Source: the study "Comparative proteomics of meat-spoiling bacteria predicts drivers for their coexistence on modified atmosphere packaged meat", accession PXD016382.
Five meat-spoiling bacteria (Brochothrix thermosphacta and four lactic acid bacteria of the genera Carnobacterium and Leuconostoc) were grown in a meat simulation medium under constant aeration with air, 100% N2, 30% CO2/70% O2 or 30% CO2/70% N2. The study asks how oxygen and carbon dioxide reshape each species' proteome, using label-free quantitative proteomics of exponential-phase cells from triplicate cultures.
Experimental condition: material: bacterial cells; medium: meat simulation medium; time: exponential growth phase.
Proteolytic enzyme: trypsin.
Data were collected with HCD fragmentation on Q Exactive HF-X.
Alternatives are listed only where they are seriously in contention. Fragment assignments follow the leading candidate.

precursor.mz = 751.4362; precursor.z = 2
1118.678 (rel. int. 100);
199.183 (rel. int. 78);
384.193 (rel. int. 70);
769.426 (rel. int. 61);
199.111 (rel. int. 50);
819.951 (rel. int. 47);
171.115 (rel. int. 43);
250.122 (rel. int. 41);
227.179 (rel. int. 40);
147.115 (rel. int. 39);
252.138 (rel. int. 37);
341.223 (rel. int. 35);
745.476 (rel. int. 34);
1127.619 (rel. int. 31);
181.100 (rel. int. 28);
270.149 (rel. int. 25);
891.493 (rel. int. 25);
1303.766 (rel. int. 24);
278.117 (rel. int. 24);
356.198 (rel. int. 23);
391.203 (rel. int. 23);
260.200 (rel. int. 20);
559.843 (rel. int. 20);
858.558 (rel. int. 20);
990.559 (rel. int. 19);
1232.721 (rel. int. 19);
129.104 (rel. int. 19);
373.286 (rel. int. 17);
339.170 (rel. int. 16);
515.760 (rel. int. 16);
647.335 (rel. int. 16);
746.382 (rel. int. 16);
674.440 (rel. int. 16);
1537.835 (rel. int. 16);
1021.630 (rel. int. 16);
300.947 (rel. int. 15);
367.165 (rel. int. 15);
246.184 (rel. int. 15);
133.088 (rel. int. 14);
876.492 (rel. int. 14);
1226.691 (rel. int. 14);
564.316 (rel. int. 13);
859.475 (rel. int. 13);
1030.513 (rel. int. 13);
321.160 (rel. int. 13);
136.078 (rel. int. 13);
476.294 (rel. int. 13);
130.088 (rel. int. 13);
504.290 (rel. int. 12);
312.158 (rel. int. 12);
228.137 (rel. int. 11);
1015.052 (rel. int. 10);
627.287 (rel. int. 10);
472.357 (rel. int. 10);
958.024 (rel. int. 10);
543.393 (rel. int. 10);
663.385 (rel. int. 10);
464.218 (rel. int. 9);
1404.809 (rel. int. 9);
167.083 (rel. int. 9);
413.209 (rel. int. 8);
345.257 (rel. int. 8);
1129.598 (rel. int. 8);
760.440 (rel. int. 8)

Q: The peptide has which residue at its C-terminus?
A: Lysine, i.e. K.

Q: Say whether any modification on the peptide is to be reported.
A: No, none to report.

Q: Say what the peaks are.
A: 129.104: y1-H2O, 130.088: y1-NH3, 136.078: Y immonium, 147.115: y1, 171.115: a2, 181.100: b2-H2O, 199.111: b2, 199.183: internal LL-CO, 227.179: internal LL, 252.138: b3-H2O, 260.200: y2, 270.149: b3, 356.198: a4, 367.165: b4-NH3, 373.286: y3, 384.193: b4, 464.218: b5-NH3, 472.357: y4, 543.393: y5, 559.843: y10^2+, 627.287: b6-NH3, 647.335: internal PYLAMA, 674.440: y6, 745.476: y7, 858.558: y8, 1021.630: y9, 1030.513: b10, 1118.678: y10, 1232.721: y11, 1303.766: y12, 1404.809: y13

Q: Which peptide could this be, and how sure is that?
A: PTANPYLAMAVLLK
Probability correct: 0.99

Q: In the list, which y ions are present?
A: y1, y2, y3, y4, y5, y6, y7, y8, y9, y10, y11, y12 and y13.

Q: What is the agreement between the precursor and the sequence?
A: Taking 751.4260 as the calculated m/z, the error equals +13.6 ppm.